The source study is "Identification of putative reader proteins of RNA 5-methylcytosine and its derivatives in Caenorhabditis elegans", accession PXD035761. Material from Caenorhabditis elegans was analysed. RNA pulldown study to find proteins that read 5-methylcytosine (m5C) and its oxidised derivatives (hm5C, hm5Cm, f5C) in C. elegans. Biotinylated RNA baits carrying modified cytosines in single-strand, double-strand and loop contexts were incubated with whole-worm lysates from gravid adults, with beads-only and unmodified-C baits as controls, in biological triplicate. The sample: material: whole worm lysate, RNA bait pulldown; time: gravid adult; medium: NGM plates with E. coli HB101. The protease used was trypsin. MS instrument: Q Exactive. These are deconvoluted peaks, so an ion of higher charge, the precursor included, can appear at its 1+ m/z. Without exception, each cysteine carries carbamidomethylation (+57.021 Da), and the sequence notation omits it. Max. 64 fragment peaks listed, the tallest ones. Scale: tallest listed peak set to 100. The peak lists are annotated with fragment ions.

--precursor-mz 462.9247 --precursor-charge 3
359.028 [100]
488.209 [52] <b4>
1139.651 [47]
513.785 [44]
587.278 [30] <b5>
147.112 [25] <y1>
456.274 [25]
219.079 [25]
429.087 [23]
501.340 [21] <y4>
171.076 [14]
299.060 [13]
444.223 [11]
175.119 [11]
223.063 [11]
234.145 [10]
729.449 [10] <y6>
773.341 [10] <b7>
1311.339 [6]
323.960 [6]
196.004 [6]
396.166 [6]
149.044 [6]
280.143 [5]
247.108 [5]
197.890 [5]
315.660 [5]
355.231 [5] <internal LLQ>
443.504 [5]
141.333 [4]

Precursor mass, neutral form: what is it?
1385.752 Da, obtained as 3 × (m/z − 1.00728).

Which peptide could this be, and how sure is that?
SREDVADLLQLK (99%)

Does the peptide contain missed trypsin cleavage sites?
1, namely after R2.

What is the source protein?
Probable delta-1-pyrroline-5-carboxylate synthase (alh-13, P54889), residues 534 to 545.

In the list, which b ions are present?
b4, b5 and b7.

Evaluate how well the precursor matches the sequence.
Compared with the calculated m/z (462.9244), the error amounts to +0.6 ppm.